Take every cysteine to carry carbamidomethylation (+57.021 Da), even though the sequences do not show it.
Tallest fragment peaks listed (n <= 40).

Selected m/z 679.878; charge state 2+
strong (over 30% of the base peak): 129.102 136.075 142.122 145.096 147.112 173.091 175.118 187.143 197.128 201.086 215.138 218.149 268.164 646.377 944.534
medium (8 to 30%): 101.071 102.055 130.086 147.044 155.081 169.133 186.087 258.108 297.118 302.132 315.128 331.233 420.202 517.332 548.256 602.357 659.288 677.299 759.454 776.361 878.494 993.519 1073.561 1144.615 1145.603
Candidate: ITAEGQLESVIAK
Reliability: confident, 99%
Runners-up: n/a
Modifications: none; Chemical formula: C59H103N15O21; Matched intensity: 70%; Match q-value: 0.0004; Protein match: Aspartate--tRNA(Asp/Asn) ligase (aspS, A0A0K2GA72); Species: Nitrospira moscoviensis; Observed mass: 1357.741 Da; Residues the ladder does not order: I1-T2, G5-Q6, S9-V10
Assignments:
y1	147.112
y2	218.149
y3	331.233
y5	517.332
y6	646.377
y7	759.454
y9	944.534
y10	1073.561
y11	1144.615
b2	215.138
y1-18	129.102
y1-17	130.086
b2-18	197.128
b3-18	268.164
a2	187.143
internal TA-28	145.096
internal TA-18	155.081
internal TA	173.091
internal GQ	186.087
internal AE	201.086
internal AEG	258.108
internal EGQ-18	297.118
internal TAE	302.132
internal EGQ	315.128
immonium Q	101.071
immonium E	102.055

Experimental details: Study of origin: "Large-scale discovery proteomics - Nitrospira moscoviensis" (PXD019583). The sample under study is from Nitrospira moscoviensis. Recorded for this sample: run type: fraction series; strain: M-1; genome: NZ_CP011801.1; material: cells; medium: NOB mineral salts medium with nitrite; setting: membrane bioreactor, steady state; extract: soluble protein fraction, high pH reversed-phase fractionated; fraction: high pH fraction 3. The peptides result from digestion with trypsin. The data come from Q Exactive.